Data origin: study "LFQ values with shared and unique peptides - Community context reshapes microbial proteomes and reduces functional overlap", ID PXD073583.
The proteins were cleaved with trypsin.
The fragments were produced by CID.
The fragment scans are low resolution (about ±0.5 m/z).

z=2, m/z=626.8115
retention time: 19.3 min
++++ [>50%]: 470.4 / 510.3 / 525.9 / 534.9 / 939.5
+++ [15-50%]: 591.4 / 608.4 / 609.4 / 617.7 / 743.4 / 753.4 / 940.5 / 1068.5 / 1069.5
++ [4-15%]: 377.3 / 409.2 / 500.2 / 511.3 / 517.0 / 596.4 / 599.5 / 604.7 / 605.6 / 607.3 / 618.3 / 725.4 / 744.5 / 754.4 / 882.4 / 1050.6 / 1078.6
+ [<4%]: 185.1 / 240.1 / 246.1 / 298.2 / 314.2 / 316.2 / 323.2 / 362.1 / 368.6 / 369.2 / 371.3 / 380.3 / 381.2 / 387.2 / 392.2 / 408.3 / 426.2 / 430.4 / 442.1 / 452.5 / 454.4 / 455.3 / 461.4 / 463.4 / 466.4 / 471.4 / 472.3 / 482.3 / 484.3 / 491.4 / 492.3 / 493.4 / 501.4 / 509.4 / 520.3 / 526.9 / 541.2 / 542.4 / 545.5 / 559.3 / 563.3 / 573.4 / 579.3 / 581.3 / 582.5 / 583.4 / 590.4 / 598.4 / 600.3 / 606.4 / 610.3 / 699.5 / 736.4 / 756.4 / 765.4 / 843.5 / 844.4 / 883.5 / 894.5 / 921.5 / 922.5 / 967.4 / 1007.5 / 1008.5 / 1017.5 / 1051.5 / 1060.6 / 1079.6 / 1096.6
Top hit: AIEGEKDTYAR
Conf.: 99%
Molecular formula: C53H85N15O20
Share of listed intensity explained: 79%
Bonds covered: 9 of 10
Protein: Putative aldouronate transport system substrate-binding protein (SAMN02745229_03502, A0A1M6DBY3)
Position in protein: 207-217
Taxon: Butyrivibrio fibrisolvens
Stretches of unproven order: K6-D7
Matched peaks: 525.9 is y9-H2O²⁺; 534.9 is y9²⁺; 510.3 is y4; 939.5 is y8; 470.4 is y8²⁺; 1068.5 is y9; 753.4 is y6; 617.7 is p-H2O²⁺; 591.4 is y10²⁺; 743.4 is b7; 940.5 is y8+i; 1069.5 is y9+i; 511.3 is y4+i; 754.4 is y6+i; 882.4 is y7; 744.5 is b7+i; 409.2 is y3; 377.3 is y6²⁺; 725.4 is b7-H2O; 500.2 is b5; 1078.6 is b10; 607.3 is y5-H2O; 883.5 is y7+i; 472.3 is a5; 844.4 is b8; 246.1 is y2; 185.1 is b2; 1007.5 is b9; 1079.6 is b10+i; 1008.5 is b9+i; 501.4 is b5+i